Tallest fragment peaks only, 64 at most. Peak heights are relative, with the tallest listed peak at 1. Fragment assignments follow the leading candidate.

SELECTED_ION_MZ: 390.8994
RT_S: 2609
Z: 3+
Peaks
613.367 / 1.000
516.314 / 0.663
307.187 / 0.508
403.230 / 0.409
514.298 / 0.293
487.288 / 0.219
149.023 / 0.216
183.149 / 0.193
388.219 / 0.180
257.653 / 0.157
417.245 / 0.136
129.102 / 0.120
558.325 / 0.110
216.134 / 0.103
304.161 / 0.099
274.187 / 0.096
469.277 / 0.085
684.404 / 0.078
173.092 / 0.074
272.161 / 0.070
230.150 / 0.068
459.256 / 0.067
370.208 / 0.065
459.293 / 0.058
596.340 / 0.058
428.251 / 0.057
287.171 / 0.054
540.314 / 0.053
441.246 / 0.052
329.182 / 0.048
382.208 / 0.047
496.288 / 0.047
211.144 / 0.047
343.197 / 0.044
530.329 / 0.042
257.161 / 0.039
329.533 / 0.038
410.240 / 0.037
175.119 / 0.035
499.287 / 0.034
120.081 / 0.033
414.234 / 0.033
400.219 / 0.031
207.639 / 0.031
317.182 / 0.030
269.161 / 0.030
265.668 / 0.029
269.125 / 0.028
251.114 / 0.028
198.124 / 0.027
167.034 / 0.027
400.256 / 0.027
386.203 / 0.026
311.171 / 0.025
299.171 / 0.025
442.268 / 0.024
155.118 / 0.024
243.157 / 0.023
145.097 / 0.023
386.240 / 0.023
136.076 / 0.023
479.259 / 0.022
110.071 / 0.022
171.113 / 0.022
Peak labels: 274.187 y2+, 403.230 y3+, 516.314 y4+, 613.367 y5+, 307.187 y5++, 684.404 y6+, 216.134 b2+, 317.182 b3+, 388.219 b4+, 487.288 b5+, 558.325 b6+, 257.161 y2-NH3+, 386.203 y3-NH3+, 499.287 y4-NH3+, 596.340 y5-NH3+, 198.124 b2-H2O+, 299.171 b3-H2O+, 370.208 b4-H2O+, 469.277 b5-H2O+, 540.314 b6-H2O+, 459.293 a5+, 530.329 a6+, 145.097 int(TA-CO), 171.113 int(AV), 173.092 int(TA), 183.149 int(PI-CO), 211.144 int(PI), 230.150 int(KT), 272.161 int(TAV), 343.197 int(TAVA), 400.256 int(KTAV), 496.288 int(PIER)
Match: SKTAVAPIERV (prob. 99%)
Mods: none | Elemental formula: C51H91N15O16 | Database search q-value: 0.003 | Neutral mass: 1169.676 Da | Residues the ladder does not order: S1-K2, R10-V11

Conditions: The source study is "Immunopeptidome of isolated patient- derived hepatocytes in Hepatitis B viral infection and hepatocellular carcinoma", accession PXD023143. Species sampled: Homo sapiens. Conditions of this sample: extract: HLA-I bound peptides (immunoprecipitation). Keep in mind that nobody digested this sample with a protease before measuring it. Instrument used: Orbitrap Fusion Lumos. Fragmentation used: HCD.